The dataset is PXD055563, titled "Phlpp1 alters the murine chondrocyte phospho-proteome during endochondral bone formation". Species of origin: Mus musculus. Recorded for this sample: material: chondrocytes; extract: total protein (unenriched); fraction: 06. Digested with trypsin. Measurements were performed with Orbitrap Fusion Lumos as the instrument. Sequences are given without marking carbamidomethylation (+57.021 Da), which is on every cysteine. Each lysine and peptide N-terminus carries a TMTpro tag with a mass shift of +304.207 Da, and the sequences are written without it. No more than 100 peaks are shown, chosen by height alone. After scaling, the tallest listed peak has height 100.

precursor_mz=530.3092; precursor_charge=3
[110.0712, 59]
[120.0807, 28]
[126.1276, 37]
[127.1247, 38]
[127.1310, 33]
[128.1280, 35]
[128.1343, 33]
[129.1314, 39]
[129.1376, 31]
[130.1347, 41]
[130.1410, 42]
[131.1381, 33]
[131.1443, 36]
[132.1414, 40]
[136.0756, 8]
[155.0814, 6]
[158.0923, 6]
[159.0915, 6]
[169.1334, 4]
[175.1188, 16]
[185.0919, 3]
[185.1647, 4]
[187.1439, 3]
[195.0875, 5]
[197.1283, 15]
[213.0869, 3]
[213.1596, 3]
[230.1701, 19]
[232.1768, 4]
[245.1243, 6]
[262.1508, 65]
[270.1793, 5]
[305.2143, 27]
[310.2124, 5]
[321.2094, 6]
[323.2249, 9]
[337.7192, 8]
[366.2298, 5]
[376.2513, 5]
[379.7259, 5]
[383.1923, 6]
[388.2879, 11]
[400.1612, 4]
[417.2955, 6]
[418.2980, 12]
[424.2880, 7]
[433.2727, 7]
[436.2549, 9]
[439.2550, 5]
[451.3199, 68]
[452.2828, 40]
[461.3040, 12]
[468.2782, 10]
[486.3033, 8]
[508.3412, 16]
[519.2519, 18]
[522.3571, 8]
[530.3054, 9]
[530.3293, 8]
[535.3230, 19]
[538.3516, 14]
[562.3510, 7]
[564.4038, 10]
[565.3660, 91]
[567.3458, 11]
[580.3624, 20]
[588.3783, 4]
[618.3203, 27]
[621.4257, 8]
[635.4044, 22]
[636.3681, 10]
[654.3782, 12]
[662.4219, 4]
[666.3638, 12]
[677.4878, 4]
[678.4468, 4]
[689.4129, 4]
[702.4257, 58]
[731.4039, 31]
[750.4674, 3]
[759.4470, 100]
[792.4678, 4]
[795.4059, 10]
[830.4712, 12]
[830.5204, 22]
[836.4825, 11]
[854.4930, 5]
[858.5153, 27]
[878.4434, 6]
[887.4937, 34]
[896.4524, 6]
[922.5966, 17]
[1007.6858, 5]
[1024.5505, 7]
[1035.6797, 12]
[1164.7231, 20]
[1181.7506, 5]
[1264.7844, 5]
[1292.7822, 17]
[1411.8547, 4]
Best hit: FLHGVIVAADSR [0.99]
Molecular formula: C66[13C]7H118N18[15N]2O19
Theoretical neutral mass: 1587.9058 Da
Precursor error: +0.0 ppm
Intensity explained: 66%
Cleavages seen: 9 of 11
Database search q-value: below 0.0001
Observed mass: 1587.906 Da
Marked peaks: 110.0712 (imm. H), 120.0807 (imm. F), 126.1276 (reporter ion), 127.1247 (reporter ion), 127.1310 (reporter ion), 128.1280 (reporter ion), 128.1343 (reporter ion), 129.1314 (reporter ion), 129.1376 (reporter ion), 130.1347 (reporter ion), 130.1410 (reporter ion), 131.1381 (reporter ion), 131.1443 (reporter ion), 132.1414 (reporter ion), 158.0923 (y1-17), 175.1188 (y1), 185.1647 (VI-28 internal), 195.0875 (HG internal), 213.1596 (VI internal), 245.1243 (y2-17), 262.1508 (y2), 270.1793 (GVI internal), 305.2143 (cleaved tag), 424.2880 (a1), 452.2828 (b1), 486.3033 (b6(2+)), 519.2519 (y5), 530.3054 (p(3+)), 562.3510 (b8-18(2+)), 565.3660 (b2), 618.3203 (y6), 702.4257 (b3), 731.4039 (y7), 759.4470 (b4), 830.4712 (y8), 830.5204 (a5), 858.5153 (b5), 887.4937 (y9), 1024.5505 (y10)